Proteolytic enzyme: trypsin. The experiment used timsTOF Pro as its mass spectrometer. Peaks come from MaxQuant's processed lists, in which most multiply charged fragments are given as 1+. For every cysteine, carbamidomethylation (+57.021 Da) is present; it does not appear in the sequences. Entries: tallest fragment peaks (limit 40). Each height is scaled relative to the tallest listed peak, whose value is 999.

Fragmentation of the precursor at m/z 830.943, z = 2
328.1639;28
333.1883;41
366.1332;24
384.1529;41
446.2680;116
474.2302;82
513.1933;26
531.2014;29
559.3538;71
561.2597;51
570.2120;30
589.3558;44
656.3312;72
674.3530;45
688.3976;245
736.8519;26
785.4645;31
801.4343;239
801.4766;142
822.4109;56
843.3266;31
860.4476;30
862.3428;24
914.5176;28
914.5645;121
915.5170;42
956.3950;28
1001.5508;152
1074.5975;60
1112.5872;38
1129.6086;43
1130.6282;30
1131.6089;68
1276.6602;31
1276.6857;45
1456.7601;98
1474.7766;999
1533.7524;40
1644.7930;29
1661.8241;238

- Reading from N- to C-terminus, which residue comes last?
  It is lysine (K).

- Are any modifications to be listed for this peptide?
  No modification to report.

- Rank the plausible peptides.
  {"SVPTFQSLPDEILSK": "99%"}

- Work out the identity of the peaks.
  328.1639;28 none
333.1883;41 none
366.1332;24 none
384.1529;41 none
446.2680;116 none
474.2302;82 none
513.1933;26 none
531.2014;29 none
559.3538;71 none
561.2597;51 none
570.2120;30 none
589.3558;44 y_5
656.3312;72 none
674.3530;45 int. PTFQSL
688.3976;245 none
736.8519;26 none
785.4645;31 none
801.4343;239 y_7
801.4766;142 none
822.4109;56 none
843.3266;31 none
860.4476;30 b_8
862.3428;24 none
914.5176;28 y_8
914.5645;121 none
915.5170;42 none
956.3950;28 none
1001.5508;152 y_9
1074.5975;60 none
1112.5872;38 y_10-NH3
1129.6086;43 y_10
1130.6282;30 none
1131.6089;68 none
1276.6602;31 none
1276.6857;45 y_11
1456.7601;98 y_13-H2O
1474.7766;999 y_13
1533.7524;40 none
1644.7930;29 none
1661.8241;238 none

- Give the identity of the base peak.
  m/z 1474.7766 is identified as y_13, representing the last 13 residues (PTFQSLPDEILSK), charge 1+.

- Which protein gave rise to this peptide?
  cGMP-dependent protein kinase 1 (Prkg1, P0C605), residues 218 to 232.

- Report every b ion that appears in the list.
  b8.

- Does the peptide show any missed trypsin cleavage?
  No, none.